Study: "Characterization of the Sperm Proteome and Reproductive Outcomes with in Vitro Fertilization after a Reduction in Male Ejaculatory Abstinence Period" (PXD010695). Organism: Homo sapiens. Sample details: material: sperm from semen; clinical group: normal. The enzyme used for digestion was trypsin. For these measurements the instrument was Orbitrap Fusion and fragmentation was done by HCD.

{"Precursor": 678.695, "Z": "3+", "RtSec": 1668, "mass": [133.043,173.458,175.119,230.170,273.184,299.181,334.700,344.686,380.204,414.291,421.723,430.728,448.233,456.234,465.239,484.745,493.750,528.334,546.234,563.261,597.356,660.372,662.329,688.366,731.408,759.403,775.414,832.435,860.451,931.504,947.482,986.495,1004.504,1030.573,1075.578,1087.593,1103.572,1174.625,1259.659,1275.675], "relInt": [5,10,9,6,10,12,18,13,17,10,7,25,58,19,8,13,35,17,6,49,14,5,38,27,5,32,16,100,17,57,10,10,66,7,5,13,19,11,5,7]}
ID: [+229.1629]-AINC[+57.0215]ATSGVVGLVN[+0.9840]C[+57.0215]LR - secure
Chemical formula: C82[13C]4H149N24[15N]O27S2
Calculated mass: 2033.0601 Da
Matched intensity: 75%
Backbone bonds with an ion: 14 of 16
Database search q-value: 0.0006
Stretches of unproven order: A1-I2, C15-L16
What each peak is: 133.043 [C(cam) immonium] | 175.119 [y1] | 230.170 [whole tag] | 414.291 [b2] | 448.233 [y3] | 528.334 [b3] | 546.234 [y4-NH3] | 563.261 [y4] | 660.372 [a4] | 662.329 [y5] | 688.366 [b4] | 731.408 [a5] | 759.403 [b5] | 775.414 [y6] | 832.435 [y7] | 860.451 [b6] | 931.504 [y8] | 947.482 [b7] | 986.495 [b8-H2O] | 1004.504 [b8] | 1030.573 [y9] | 1075.578 [a9] | 1087.593 [y10] | 1103.572 [b9] | 1174.625 [y11] | 1259.659 [b11] | 1275.675 [y12]